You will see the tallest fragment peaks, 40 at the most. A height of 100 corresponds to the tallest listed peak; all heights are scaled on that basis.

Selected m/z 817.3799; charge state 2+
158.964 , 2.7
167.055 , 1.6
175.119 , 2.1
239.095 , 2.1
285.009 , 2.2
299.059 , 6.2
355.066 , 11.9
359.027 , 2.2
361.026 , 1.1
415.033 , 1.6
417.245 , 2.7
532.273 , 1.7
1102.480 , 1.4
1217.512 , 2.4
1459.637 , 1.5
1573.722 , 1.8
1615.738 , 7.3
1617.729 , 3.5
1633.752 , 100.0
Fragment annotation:
m/z 175.119: y_1
m/z 417.245: y_3
m/z 532.273: y_4
m/z 1102.480: b_13
m/z 1217.512: b_14
m/z 1459.637: b_16
m/z 1633.752: prec
Leading candidate: KGGSGGGGGESRDDIER - about even
Observed mass: 1632.745 Da

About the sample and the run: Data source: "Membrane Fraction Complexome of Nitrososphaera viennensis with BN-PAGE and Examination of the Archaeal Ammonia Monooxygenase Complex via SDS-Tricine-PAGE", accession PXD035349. Biological source: Nitrososphaera viennensis EN76. Digestion of the proteins employed trypsin. The instrument in this experiment was Q Exactive HF. Note that fragments of known charge are reported as if singly charged.